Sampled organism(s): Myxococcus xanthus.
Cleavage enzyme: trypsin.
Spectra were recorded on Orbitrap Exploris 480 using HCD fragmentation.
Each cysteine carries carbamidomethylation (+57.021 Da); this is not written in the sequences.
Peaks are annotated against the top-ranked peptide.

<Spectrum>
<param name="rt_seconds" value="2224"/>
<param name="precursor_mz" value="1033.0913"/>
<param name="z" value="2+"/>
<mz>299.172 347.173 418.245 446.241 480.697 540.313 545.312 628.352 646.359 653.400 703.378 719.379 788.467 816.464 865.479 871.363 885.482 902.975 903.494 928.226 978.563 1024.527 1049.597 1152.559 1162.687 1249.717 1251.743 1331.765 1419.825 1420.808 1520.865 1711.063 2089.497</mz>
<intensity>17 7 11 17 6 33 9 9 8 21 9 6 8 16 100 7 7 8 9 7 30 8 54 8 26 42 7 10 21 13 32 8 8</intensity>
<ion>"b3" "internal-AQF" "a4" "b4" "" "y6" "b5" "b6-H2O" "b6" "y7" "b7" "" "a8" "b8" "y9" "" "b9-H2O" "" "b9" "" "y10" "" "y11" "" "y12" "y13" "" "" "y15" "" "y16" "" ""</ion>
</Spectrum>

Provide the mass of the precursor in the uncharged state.
The expression (m/z − 1.00728) × 2 evaluates to 2064.168 Da.

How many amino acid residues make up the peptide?
21 residues in total.

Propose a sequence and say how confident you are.
VAQFVTGLSIALPDIPAAGPK 99%

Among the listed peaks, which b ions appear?
b3, b4, b5, b6, b7, b8 and b9.